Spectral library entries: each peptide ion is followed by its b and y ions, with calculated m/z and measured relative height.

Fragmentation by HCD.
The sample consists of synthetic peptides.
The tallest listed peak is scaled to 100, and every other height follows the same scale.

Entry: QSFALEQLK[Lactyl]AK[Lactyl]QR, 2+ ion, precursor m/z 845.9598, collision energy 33
• 1562.85 = 5 [y(12)+]
• 1475.82 = 23 [y(11)+]
• 1328.75 = 41 [y(10)+]
• 1257.72 = 55 [y(9)+]
• 1144.63 = 100 [y(8)+]
• 1015.59 = 64 [y(7)+]
• 887.53 = 43 [y(6)+]
• 774.45 = 63 [y(5)+]
• 574.33 = 60 [y(4)+]
• 547.29 = 3 [b(5)+]
• 503.29 = 23 [y(3)+]
• 434.20 = 11 [b(4)+]
• 363.17 = 23 [b(3)+]
• 303.18 = 14 [y(2)+]
• 216.10 = 17 [b(2)+]
• 175.12 = 39 [y(1)+]

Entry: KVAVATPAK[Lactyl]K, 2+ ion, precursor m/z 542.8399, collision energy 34
• 956.58 = 27 [y(9)+]
• 857.51 = 100 [y(8)+]
• 786.47 = 14 [y(7)+]
• 687.40 = 35 [y(6)+]
• 616.37 = 17 [y(5)+]
• 570.36 = 7 [b(6)+]
• 515.32 = 56 [y(4)+]
• 469.31 = 4 [b(5)+]
• 418.27 = 5 [y(3)+]
• 398.28 = 7 [b(4)+]
• 347.23 = 14 [y(2)+]
• 299.21 = 14 [b(3)+]
• 228.17 = 12 [b(2)+]
• 147.11 = 33 [y(1)+]

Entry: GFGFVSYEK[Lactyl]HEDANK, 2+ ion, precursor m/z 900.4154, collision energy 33
• 1595.73 = 7 [y(13)+]
• 1468.64 = 5 [b(12)+]
• 1391.64 = 36 [y(11)+]
• 1292.58 = 100 [y(10)+]
• 1205.54 = 23 [y(9)+]
• 1042.48 = 25 [y(8)+]
• 913.44 = 21 [y(7)+]
• 798.37 = 9 [y(13)++]
• 713.32 = 39 [y(6)+]
• 696.33 = 5 [y(11)++]
• 646.79 = 19 [y(10)++]
• 576.26 = 22 [y(5)+]
• 447.22 = 13 [y(4)+]
• 409.19 = 22 [b(4)+]
• 332.19 = 16 [y(3)+]
• 262.12 = 78 [b(3)+]
• 261.16 = 14 [y(2)+]
• 205.10 = 53 [b(2)+]
• 147.11 = 12 [y(1)+]

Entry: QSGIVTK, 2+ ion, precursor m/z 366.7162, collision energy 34
• 460.31 = 22 [y(4)+]
• 386.20 = 1 [b(4)+]
• 347.23 = 54 [y(3)+]
• 273.12 = 1 [b(3)+]
• 248.16 = 100 [y(2)+]
• 147.11 = 45 [y(1)+]

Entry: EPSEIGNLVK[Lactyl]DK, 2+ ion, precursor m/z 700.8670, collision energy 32
• 1174.63 = 11 [y(10)+]
• 1139.59 = 1 [b(10)+]
• 1087.60 = 6 [y(9)+]
• 958.56 = 16 [y(8)+]
• 845.47 = 100 [y(7)+]
• 788.45 = 9 [y(6)+]
• 674.41 = 15 [y(5)+]
• 636.35 = 3 [y(11)++]
• 561.32 = 20 [y(4)+]
• 556.26 = 3 [b(5)+]
• 462.26 = 58 [y(3)+]
• 443.18 = 3 [b(4)+]
• 314.13 = 4 [b(3)+]
• 262.14 = 19 [y(2)+]
• 227.10 = 3 [b(2)+]
• 147.11 = 23 [y(1)+]

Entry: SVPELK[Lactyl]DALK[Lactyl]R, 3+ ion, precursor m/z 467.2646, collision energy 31
• 1116.63 = 4 [y(8)+]
• 987.58 = 17 [y(7)+]
• 874.50 = 8 [y(6)+]
• 841.43 = 2 [b(7)+]
• 674.38 = 56 [y(5)+]
• 607.34 = 81 [y(9)++]
• 559.36 = 30 [y(4)+]
• 526.29 = 9 [b(5)+]
• 488.32 = 50 [y(3)+]
• 437.75 = 9 [y(6)++]
• 421.22 = 4 [b(7)++]
• 413.20 = 7 [b(4)+]
• 375.24 = 49 [y(2)+]
• 337.70 = 1 [y(5)++]
• 284.16 = 1 [b(3)+]
• 280.18 = 1 [y(4)++]
• 244.66 = 7 [y(3)++]
• 187.11 = 37 [b(2)+]
• 175.12 = 100 [y(1)+]

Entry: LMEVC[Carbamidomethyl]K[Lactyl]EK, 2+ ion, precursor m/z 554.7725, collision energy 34
• 735.37 = 4 [y(5)+]
• 476.27 = 88 [y(3)+]
• 473.24 = 4 [b(4)+]
• 374.17 = 39 [b(3)+]
• 318.65 = 9 [y(4)++]
• 276.16 = 21 [y(2)+]
• 245.13 = 100 [b(2)+]
• 147.11 = 29 [y(1)+]

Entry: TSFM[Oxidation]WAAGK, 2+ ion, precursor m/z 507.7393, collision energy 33
• 868.37 = 14 [b(8)+]
• 740.31 = 30 [b(6)+]
• 669.27 = 13 [b(5)+]
• 275.17 = 31 [y(3)+]
• 204.13 = 33 [y(2)+]
• 147.11 = 100 [y(1)+]

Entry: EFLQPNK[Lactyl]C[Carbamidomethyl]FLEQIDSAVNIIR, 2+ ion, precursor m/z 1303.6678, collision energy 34
• 1517.83 = 33 [y(13)+]
• 1370.76 = 56 [y(12)+]
• 1257.68 = 71 [y(11)+]
• 1128.64 = 72 [y(10)+]
• 1000.58 = 47 [y(9)+]
• 887.49 = 75 [y(8)+]
• 772.47 = 100 [y(7)+]
• 685.44 = 13 [y(6)+]
• 614.40 = 15 [y(5)+]
• 515.33 = 33 [y(4)+]
• 401.29 = 11 [y(3)+]
• 390.20 = 14 [b(3)+]
• 288.20 = 27 [y(2)+]
• 277.12 = 95 [b(2)+]
• 175.12 = 48 [y(1)+]

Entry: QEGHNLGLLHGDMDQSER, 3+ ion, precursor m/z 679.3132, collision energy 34
• 1470.70 = 3 [y(13)+]
• 1357.62 = 6 [y(12)+]
• 1187.51 = 12 [y(10)+]
• 1156.59 = 4 [b(11)+]
• 1074.43 = 32 [y(9)+]
• 954.44 = 3 [y(17)++]
• 937.37 = 100 [y(8)+]
• 889.92 = 7 [y(16)++]
• 880.35 = 17 [y(7)+]
• 861.40 = 5 [y(15)++]
• 849.42 = 4 [b(8)+]
• 792.88 = 13 [y(14)++]
• 765.32 = 23 [y(6)+]
• 736.34 = 8 [b(7)+]
• 735.85 = 4 [y(13)++]
• 679.32 = 16 [b(6)+]
• 679.31 = 16 [y(12)++]
• 650.80 = 3 [y(11)++]
• 634.28 = 8 [y(5)+]
• 594.26 = 5 [y(10)++]
• 566.23 = 8 [b(5)+]
• 537.72 = 51 [y(9)++]
• 519.25 = 28 [y(4)+]
• 304.16 = 2 [y(2)+]
• 258.11 = 4 [b(2)+]
• 175.12 = 33 [y(1)+]

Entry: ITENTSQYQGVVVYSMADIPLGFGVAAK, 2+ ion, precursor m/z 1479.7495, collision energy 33
• 1894.01 = 2 [y(19)+]
• 1638.86 = 2 [y(16)+]
• 1539.79 = 6 [y(15)+]
• 1376.72 = 7 [y(14)+]
• 1289.69 = 3 [y(13)+]
• 1158.65 = 4 [y(12)+]
• 1122.51 = 3 [b(10)+]
• 1087.61 = 6 [y(11)+]
• 972.59 = 18 [y(10)+]
• 937.43 = 2 [b(8)+]
• 859.50 = 100 [y(9)+]
• 774.36 = 3 [b(7)+]
• 762.45 = 6 [y(8)+]
• 649.37 = 28 [y(7)+]
• 646.30 = 2 [b(6)+]
• 592.35 = 10 [y(6)+]
• 559.27 = 6 [b(5)+]
• 445.28 = 23 [y(5)+]
• 388.26 = 5 [y(4)+]
• 289.19 = 17 [y(3)+]
• 218.15 = 7 [y(2)+]
• 215.14 = 5 [b(2)+]
• 147.11 = 8 [y(1)+]

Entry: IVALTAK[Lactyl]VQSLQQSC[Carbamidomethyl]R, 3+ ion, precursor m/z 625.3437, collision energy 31
• 1083.64 = 5 [b(10)+]
• 868.55 = 2 [b(8)+]
• 795.92 = 2 [y(13)++]
• 769.48 = 31 [b(7)+]
• 653.33 = 70 [y(10)++]
• 569.37 = 14 [b(6)+]
• 553.27 = 4 [y(9)++]
• 550.24 = 2 [y(4)+]
• 542.32 = 2 [b(10)++]
• 503.74 = 1 [y(8)++]
• 498.33 = 2 [b(5)+]
• 397.28 = 10 [b(4)+]
• 385.24 = 41 [b(7)++]
• 284.20 = 65 [b(3)+]
• 213.16 = 100 [b(2)+]
• 175.12 = 90 [y(1)+]

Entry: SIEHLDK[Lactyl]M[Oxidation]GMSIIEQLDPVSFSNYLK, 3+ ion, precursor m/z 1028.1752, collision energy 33
• 1543.75 = 10 [b(13)+]
• 1539.77 = 9 [y(13)+]
• 1430.67 = 8 [b(12)+]
• 1317.58 = 18 [b(11)+]
• 1282.67 = 19 [y(11)+]
• 1230.55 = 18 [b(10)+]
• 1169.58 = 56 [y(10)+]
• 1099.51 = 19 [b(9)+]
• 1054.56 = 100 [y(9)+]
• 1042.49 = 17 [b(8)+]
• 957.50 = 10 [y(8)+]
• 895.45 = 20 [b(7)+]
• 858.44 = 31 [y(7)+]
• 771.40 = 9 [y(6)+]
• 695.34 = 13 [b(6)+]
• 659.29 = 16 [b(11)++]
• 624.34 = 19 [y(5)+]
• 550.26 = 28 [b(9)++]
• 537.30 = 10 [y(4)+]
• 467.22 = 9 [b(4)+]
• 423.26 = 9 [y(3)+]
• 260.20 = 8 [y(2)+]
• 201.12 = 14 [b(2)+]
• 147.11 = 21 [y(1)+]

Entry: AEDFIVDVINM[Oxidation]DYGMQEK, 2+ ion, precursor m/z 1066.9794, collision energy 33
• 1244.53 = 7 [y(10)+]
• 1131.44 = 10 [y(9)+]
• 870.37 = 7 [y(7)+]
• 790.36 = 6 [b(7)+]
• 755.34 = 26 [y(6)+]
• 592.28 = 25 [y(5)+]
• 576.27 = 8 [b(5)+]
• 535.25 = 7 [y(4)+]
• 463.18 = 30 [b(4)+]
• 316.11 = 100 [b(3)+]
• 276.16 = 8 [y(2)+]
• 201.09 = 35 [b(2)+]
• 147.11 = 7 [y(1)+]